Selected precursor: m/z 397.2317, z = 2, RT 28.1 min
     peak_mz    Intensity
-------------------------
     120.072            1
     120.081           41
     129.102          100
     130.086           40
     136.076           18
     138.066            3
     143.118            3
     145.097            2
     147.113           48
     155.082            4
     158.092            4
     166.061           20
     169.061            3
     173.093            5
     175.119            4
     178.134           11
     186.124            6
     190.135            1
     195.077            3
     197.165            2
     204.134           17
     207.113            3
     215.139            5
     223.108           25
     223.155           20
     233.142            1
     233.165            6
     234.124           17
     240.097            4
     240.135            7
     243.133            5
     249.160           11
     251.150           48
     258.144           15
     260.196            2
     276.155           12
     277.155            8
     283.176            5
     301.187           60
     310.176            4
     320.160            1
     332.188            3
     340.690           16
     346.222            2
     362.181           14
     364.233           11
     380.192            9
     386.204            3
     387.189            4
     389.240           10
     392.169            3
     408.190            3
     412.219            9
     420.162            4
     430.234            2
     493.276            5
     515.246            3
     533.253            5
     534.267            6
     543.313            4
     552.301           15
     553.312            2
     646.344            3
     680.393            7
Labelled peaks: 147.11 y1 +K; 204.13 y2 +G; 301.19 y3 +P; 430.23 y4 +E; 543.31 y5 +L; 340.69 y6(2+) +H; 251.15 b2 +LH; 364.23 b3 +L; 493.28 b4 +E; 129.10 y1-H2O; 130.09 y1-NH3; 186.12 y2-H2O; 283.18 y3-H2O; 412.22 y4-H2O; 233.14 b2-H2O; 346.22 b3-H2O; 223.16 a2; 362.18 int(HLE-H2O); 380.19 int(HLE)
Putative peptide: LHLEPGK - very high
Mods: none
Elemental formula: C36H60N10O10
Monoisotopic mass: 792.4494 Da
Mass error: -0.7 ppm
Intensity explained: 57%
Bond coverage: 6 of 6
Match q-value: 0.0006
Measured neutral mass: 792.449 Da
Residues whose order the peaks leave open: none

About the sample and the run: The peptides result from digestion with trypsin. Measurements were performed with Q Exactive as the instrument.